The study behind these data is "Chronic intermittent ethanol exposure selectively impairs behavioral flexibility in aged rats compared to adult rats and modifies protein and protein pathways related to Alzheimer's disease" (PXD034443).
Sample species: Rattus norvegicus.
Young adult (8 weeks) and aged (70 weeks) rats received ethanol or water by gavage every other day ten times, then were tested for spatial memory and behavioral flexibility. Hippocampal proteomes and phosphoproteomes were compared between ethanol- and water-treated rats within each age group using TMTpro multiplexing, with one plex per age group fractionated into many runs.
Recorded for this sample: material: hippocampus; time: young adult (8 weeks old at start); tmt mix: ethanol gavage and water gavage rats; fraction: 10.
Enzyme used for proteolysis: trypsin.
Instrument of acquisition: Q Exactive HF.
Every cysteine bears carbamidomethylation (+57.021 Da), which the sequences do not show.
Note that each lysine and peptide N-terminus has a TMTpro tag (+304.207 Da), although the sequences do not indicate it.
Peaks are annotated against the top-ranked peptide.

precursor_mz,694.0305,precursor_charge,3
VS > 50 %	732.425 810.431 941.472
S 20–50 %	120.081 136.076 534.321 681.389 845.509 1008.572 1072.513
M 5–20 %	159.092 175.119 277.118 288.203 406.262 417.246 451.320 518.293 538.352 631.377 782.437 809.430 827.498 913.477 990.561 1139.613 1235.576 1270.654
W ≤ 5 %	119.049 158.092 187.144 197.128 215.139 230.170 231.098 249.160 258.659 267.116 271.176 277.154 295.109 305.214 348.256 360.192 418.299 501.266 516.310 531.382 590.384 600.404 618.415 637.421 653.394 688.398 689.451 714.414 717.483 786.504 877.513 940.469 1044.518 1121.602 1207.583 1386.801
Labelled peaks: 175.12 is y1 +R | 288.20 is y2 +L | 417.25 is y3 +E | 518.29 is y4 +T | 631.38 is y5 +L | 732.43 is y6 +T | 845.51 is y7 +L | 1008.57 is y8 +Y | 1139.61 is y9 +M | 1270.65 is y10 +M | 406.26 is b1 +T | 534.32 is b2 +Q | 681.39 is b3 +F | 810.43 is b4 +E | 941.47 is b5 +M | 1072.51 is b6 +M | 1235.58 is b7 +Y | 158.09 is y1-NH3 | 271.18 is y2-NH3 | 501.27 is y4-NH3 | 714.41 is y6-H2O | 827.50 is y7-H2O | 990.56 is y8-H2O | 1121.60 is y9-H2O | 516.31 is b2-H2O | 653.39 is a3 | 782.44 is a4 | 913.48 is a5 | 1044.52 is a6 | 1207.58 is a7 | 187.14 is internal-LT-CO | 197.13 is internal-LT-H2O | 215.14 is internal-LT | 231.10 is internal-TE | 249.16 is internal-YL-CO | 267.12 is internal-MY-CO | 277.12 is internal-FE | 277.15 is internal-YL | 295.11 is internal-MY | 120.08 is imm F | 136.08 is imm Y | 305.21 is whole tag
Top candidate: TQFEMMYLTLTELR, firm, 99%
Modifications: only the fixed ones
Calculated mass: 2079.0705 Da
Bonds covered: 13 of 13
Order not shown by the fragments: none